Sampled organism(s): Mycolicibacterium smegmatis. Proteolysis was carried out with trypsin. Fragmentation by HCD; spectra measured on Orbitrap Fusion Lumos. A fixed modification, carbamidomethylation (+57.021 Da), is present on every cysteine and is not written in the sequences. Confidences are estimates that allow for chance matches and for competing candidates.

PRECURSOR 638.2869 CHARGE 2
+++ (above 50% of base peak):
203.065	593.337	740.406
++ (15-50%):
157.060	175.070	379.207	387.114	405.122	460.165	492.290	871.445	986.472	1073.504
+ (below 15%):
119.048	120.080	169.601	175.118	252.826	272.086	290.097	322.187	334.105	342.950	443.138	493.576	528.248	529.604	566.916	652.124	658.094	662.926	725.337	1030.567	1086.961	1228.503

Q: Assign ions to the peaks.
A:
175.118 y(1)
322.187 y(2)
379.207 y(3)
492.290 y(4)
593.337 y(5)
740.406 y(6)
871.445 y(7)
986.472 y(8)
1073.504 y(9)
203.065 b(2)
290.097 b(3)
405.122 b(4)
528.248 y(9)-18^2
272.086 b(3)-18
387.114 b(4)-18
175.070 a(2)
334.105 SDM internal
120.080 imm. F

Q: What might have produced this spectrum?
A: SDSDMFTLGFR
Match confidence: firm, 99%

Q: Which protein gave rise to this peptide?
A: FAD-containing monooxygenase EthA (ethA, A0R665), residues 55 to 65.